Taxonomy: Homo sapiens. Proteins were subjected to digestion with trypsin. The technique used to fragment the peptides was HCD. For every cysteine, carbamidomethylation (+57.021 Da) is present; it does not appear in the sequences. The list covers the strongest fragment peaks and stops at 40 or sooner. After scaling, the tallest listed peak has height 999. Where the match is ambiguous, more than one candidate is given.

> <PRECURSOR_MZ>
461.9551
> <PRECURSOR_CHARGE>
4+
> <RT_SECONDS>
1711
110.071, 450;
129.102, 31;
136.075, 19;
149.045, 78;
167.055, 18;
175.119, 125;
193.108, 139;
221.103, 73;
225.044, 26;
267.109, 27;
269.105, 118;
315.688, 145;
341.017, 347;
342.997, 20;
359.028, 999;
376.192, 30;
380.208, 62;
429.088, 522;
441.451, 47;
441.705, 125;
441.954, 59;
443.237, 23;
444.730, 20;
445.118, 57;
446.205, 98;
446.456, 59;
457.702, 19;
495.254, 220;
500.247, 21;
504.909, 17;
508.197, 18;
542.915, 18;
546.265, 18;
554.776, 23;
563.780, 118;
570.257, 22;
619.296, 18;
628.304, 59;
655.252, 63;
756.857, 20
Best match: HMSSM[Oxidation]EHTEEGLRER (95%)
Mods: oxidation on M5; Error: -1.5 ppm; Organism: Homo sapiens
Marked peaks:
110.07 imm H
175.12 y1
269.11 b2
315.69 y5^2
376.19 y9^3
380.21 y6^2
443.24 y3-17
444.73 y7^2
457.70 precursor-17^4
495.25 y8^2
554.78 y9-18^2
563.78 y9^2
619.30 y10-18^2
628.30 y10^2
655.25 b6-64